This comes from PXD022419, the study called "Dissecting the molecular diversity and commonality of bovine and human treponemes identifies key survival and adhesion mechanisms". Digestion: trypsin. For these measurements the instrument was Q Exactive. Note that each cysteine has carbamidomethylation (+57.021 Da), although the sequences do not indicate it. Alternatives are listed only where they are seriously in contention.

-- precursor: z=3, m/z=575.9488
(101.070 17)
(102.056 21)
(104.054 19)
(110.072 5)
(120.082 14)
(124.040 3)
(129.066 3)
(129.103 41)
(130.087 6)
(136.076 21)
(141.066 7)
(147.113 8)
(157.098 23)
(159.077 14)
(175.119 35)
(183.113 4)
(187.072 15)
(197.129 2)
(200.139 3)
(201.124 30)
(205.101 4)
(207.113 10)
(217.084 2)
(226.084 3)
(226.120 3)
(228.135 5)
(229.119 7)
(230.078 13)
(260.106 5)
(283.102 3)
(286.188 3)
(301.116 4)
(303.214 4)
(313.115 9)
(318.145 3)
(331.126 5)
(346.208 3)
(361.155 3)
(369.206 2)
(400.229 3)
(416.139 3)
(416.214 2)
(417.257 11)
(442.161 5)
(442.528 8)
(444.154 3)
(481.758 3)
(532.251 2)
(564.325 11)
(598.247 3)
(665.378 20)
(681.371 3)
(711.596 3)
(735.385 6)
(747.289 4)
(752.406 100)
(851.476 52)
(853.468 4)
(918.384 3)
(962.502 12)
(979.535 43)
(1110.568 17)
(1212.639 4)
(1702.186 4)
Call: VGENDTMQVSTFNKR (confidence 0.99)
Calculated monoisotopic mass: 1724.8152 Da; Precursor error: +5.4 ppm; Intensity explained: 77%; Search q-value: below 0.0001; Observed mass: 1724.825 Da; Order taken from the database: V1-G2, E3-T6
Fragment assignments: immonium Q 101.070, immonium E 102.056, immonium M 104.054, immonium F 120.082, a(2) 129.103, b(2) 157.098, int(GE-CO) 159.077, y(1) 175.119, int(GE) 187.072, int(QV-CO) 200.139, int(DT) 217.084, int(QV) 228.135, int(ND) 230.078, int(MQ) 260.106, int(GEN-H2O) 283.102, y(2)-NH3 286.188, int(GEN) 301.116, y(2) 303.214, int(NDT-H2O) 313.115, int(NDT) 331.126, int(TMQ) 361.155, y(3)-NH3 400.229, int(GEND) 416.139, int(QVST) 416.214, y(3) 417.257, y(8)-NH3 2+ 481.758, y(4) 564.325, b(6)-H2O 598.247, y(5) 665.378, y(6)-NH3 735.385, b(7) 747.289, y(6) 752.406, y(7) 851.476, y(8)-NH3 962.502, y(8) 979.535, y(9) 1110.568